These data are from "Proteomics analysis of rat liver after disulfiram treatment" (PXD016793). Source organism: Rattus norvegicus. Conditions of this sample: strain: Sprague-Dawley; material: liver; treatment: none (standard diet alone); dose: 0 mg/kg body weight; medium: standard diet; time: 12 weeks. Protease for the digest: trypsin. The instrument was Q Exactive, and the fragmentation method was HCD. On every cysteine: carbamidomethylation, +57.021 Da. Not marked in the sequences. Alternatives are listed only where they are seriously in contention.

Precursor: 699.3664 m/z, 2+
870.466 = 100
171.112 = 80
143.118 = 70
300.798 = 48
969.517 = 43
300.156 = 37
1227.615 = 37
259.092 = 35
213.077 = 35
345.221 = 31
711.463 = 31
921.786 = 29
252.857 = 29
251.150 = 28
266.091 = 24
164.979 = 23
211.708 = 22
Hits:
  AVEEVTVEKHEK, 90%
Mods: none; Molecular formula: C60H100N16O22; Mass error: -1.1 ppm; Protein: Tight junction protein ZO-1 (Tjp1, A0A0G2K2P5); Position in protein: 366-377; Species: Rattus norvegicus
Fragment annotation: 143.118 [a2]; 171.112 [b2]; 259.092 [int. EE]; 300.156 [b3]; 870.466 [y7]; 1227.615 [y10]